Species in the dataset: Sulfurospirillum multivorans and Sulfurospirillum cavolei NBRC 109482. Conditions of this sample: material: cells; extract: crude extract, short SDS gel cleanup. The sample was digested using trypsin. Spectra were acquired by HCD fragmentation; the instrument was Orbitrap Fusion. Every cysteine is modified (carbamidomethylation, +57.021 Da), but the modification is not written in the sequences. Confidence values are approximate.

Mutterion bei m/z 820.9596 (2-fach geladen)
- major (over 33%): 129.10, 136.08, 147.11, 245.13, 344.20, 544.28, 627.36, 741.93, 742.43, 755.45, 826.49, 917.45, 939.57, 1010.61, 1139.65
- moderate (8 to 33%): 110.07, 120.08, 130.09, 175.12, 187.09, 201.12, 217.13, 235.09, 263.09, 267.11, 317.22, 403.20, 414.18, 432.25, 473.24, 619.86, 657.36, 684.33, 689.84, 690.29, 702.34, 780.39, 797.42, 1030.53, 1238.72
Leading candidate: GTPFVEAIAKPVNAAR
Conf.: very high
Modifications: none
Formula: C74H121N21O21
Theoretical neutral mass: 1639.9046 Da
Matched intensity: 67%
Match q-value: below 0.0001
Precursor neutral mass: 1639.905 Da
Residues the ladder does not order: G1-T2, P3-F4, P11-A15
Peaks accounted for:
imm(F) 120.08
y1 175.12
internal PF-CO 217.13
internal PF 245.13
internal PFV 344.20
b4 403.20
internal PFVE 473.24
internal PFVEA 544.28
y12 2+ 619.86
y6 627.36
internal PFVEAI 657.36
b7-H2O 684.33
b7 702.34
y14 2+ 741.93
y14 2+ iso1 742.43
y7 755.45
b8-H2O 797.42
y8 826.49
y9 939.57
y10 1010.61
y11 1139.65
y12 1238.72